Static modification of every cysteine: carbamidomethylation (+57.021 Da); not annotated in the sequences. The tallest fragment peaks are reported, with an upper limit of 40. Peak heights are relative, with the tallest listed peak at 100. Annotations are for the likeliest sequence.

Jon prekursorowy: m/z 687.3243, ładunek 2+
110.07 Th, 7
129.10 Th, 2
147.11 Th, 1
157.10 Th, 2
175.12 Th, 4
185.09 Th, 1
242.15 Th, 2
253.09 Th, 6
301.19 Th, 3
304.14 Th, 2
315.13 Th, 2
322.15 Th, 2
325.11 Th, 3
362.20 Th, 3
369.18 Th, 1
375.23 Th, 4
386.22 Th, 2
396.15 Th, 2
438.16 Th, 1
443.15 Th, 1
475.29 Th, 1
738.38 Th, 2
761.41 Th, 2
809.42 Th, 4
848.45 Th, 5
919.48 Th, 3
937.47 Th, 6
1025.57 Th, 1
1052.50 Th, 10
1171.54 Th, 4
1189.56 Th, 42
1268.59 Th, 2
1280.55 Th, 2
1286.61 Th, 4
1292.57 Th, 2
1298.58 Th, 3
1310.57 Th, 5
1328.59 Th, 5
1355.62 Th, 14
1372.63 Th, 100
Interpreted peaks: 175.12 = y1 +R; 375.23 = y3 +IS; 738.38 = y6 +TFD; 809.42 = y7 +A; 937.47 = y8 +Q; 1052.50 = y9 +D; 1189.56 = y10 +H; 1286.61 = y11 +P; 185.09 = b2 +SP; 322.15 = b3 +H; 1171.54 = y10-H2O; 1268.59 = y11-H2O; 304.14 = b3-H2O; 157.10 = a2; 315.13 = internal DQA; 110.07 = imm(H)
Proposed sequence: SPHDQATFDISR 99%
Precursor error: -2.3 ppm
Matched intensity: 37%
Measured neutral mass: 1372.634 Da
Order not shown by the fragments: T7-D9, I10-S11

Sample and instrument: Taxon: Arabidopsis thaliana. Proximity labeling (TurboID) was used to identify proteins near the glutaredoxin-like protein ROXY9/CEPD in Arabidopsis roots, to understand how CEPDs activate nitrogen starvation response genes through TGA1/TGA4 transcription factors. Roots from UBQ10:HA2-TurboID-ROXY9 lines (cepd quadruple mutant background) and a UBQ10:HA2-TurboID control line, grown under full-nutrition or full-to-low nitrogen transfer regimes, were biotin-labeled in 4 independent experiments. Recorded for this sample: strain: Col-0; material: root; treatment: biotin 150 µM, 1 h; extract: streptavidin pull-down of biotinylated proteins. Digested with trypsin. Data acquired on Q Exactive HF. Fragments with a clear isotope pattern were recalculated as singly charged ions.